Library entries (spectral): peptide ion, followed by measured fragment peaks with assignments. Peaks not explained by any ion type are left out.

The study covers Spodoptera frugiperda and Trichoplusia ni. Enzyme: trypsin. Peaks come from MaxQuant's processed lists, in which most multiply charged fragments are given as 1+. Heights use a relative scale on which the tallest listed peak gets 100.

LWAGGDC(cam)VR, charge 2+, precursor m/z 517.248
112.087 4 immonium R-17
129.066 3 int AG
133.043 3 immonium C(cam)
158.093 6 y1-17
159.092 23 immonium W
175.119 44 y1
272.177 42 a2
300.171 18 b2
417.189 3 y3-17
434.219 23 y3
606.265 5 y5
663.288 36 y6
717.297 3 y7-17
734.324 100 y7
920.403 9 y8
Probability correct: 0.99

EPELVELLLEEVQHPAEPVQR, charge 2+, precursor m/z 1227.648
175.119 14 y1
197.129 4 int PV
199.108 5 a2
209.092 8 b2-18
213.160 2 int LV
215.139 3 int EL-28
227.102 11 b2
229.118 2 int VE
243.133 9 int EL
338.135 44 b3-18
340.186 17 int PEL
342.203 9 int ELV
356.145 7 b3
356.216 3 int ELL
439.257 9 int PELV
451.219 33 b4-18
455.286 4 int LVEL
469.230 10 b4
471.244 2 int ELVE
482.272 4 y4-17
499.298 61 y4
540.303 6 a5
550.286 34 b5-18
568.298 14 b5
628.339 4 y5
679.325 20 b6-18
681.377 9 y6-18
697.335 12 b6
779.404 4 y7-17
782.432 2 a7
792.414 12 b7-18
796.431 100 y7
810.421 18 b7
905.495 6 b8-18
923.505 12 b8
933.488 43 y8
1036.596 6 b9
1044.529 6 y9-17
1061.548 21 y9
1160.622 14 y10
1165.639 2 b10
1289.658 27 y11
1400.691 3 y12-18
1418.708 22 y12
1531.784 44 y13
1644.876 38 y14
1757.958 17 y15
1887.012 10 y16
1986.071 8 y17
Probability correct: 0.99

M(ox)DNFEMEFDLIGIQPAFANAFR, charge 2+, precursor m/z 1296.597
120.081 18 immonium F
175.119 21 y1
226.120 3 int QP
230.078 4 int DN
261.090 3 int EM
262.117 3 int NF
263.070 17 b2
277.118 4 int FE
313.117 4 b3-64
377.112 15 b3
393.221 4 y3
496.187 3 a4
507.275 4 y4
524.182 17 b4
578.304 5 y5
653.220 6 b5
725.373 5 y6
876.423 5 y8-17
893.462 73 y8
1004.500 9 y9-17
1021.523 31 y9
1134.599 6 y10
1191.624 100 y11
1304.722 20 y12
1417.797 6 y13
1532.831 12 y14
1679.884 14 y15
1808.928 4 y16
Probability correct: 0.99

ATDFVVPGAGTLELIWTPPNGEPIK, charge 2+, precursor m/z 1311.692
120.081 7 immonium F
147.113 3 y1
155.081 3 b2-18
173.092 3 b2
199.144 3 int VV
219.149 6 int FV-28
226.119 3 int PGA
235.108 4 int DF-28
247.144 9 int FV
263.103 9 int DF
270.108 7 b3-18
272.159 3 int GTL
283.140 3 int PGAG
288.119 15 b3
357.250 12 y3
362.171 12 int DFV
364.150 7 int TDF
366.177 8 int PPNG
384.185 4 int PGAGT
407.192 14 a4
435.185 17 b4
461.242 6 int DFVV
463.219 7 int TDFV
495.220 19 int PPNGE
506.262 14 a5
516.245 11 b5-18
534.256 22 b5
608.304 4 int PNGEPI
615.312 4 b6-18
633.325 4 b6
754.411 9 y7
833.452 3 y8-18
851.463 100 y8
952.511 17 y9
1138.590 21 y10
1251.675 5 y11
1364.757 3 y12
Probability correct: 0.99